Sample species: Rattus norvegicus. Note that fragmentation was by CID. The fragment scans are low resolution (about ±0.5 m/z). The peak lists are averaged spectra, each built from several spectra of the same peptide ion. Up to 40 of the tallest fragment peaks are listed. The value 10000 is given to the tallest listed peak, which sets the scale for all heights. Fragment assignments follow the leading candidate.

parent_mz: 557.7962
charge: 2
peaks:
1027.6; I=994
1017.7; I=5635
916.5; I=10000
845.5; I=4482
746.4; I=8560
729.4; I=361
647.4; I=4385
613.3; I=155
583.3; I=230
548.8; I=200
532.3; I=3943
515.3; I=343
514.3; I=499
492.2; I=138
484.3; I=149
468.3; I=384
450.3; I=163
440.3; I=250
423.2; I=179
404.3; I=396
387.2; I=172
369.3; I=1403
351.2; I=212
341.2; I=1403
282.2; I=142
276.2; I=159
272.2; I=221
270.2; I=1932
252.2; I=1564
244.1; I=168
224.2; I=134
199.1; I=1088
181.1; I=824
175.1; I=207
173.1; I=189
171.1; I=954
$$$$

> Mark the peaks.
- y1, 175.1
- y2, 276.2
- y3, 404.3
- y4, 532.3
- y5, 647.4
- y6, 746.4
- y7, 845.5
- y8, 916.5
- y9, 1017.7
- b2, 199.1
- b3, 270.2
- b4, 369.3
- b5, 468.3
- b6, 583.3
- y3-NH3, 387.2
- y4-H2O, 514.3
- y6-NH3, 729.4
- b2-H2O, 181.1
- b3-H2O, 252.2
- b4-H2O, 351.2
- b5-H2O, 450.3
- a2, 171.1
- a4, 341.2
- a5, 440.3
- precursor-H2O²⁺, 548.8

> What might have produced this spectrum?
{"PTAVVDQQTR": "99%"}

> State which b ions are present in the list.
b2, b3, b4, b5 and b6.

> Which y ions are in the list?
y1, y2, y3, y4, y5, y6, y7, y8 and y9.